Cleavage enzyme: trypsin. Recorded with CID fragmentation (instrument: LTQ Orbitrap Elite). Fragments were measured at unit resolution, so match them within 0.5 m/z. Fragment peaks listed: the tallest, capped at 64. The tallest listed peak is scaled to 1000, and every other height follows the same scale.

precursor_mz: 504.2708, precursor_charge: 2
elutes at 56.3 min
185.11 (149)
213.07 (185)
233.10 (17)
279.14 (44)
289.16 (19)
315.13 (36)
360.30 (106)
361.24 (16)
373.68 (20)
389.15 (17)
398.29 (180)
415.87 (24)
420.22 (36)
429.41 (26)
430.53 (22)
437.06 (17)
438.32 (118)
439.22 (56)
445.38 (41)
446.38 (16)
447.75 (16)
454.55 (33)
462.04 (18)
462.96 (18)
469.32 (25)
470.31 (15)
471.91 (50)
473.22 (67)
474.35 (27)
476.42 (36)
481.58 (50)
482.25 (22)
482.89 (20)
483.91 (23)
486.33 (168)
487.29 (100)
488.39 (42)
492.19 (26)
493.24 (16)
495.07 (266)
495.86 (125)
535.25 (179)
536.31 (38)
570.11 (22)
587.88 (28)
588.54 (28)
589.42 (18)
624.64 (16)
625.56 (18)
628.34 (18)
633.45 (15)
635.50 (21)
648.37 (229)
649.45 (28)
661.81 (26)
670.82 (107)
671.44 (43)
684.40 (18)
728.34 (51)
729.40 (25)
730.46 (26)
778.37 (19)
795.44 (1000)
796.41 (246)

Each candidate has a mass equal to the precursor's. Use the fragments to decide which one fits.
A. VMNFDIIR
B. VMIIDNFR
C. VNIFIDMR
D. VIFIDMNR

D, which is VIFIDMNR. Matched b and y fragment ions: 3 for A, 2 for B, 2 for C and 11 for D.

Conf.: 99%
Fragment ions: y3 (420.22) | y4 (535.25) | y5 (648.37) | y6 (795.44) | y6^2+ (398.29) | b2 (213.07) | b3 (360.30) | a2 (185.11) | a4 (445.38) | precursor-H2O^2+ (495.07) | b3 isotope (361.24) | y4 isotope (536.31) | y5 isotope (649.45) | y6 isotope (796.41)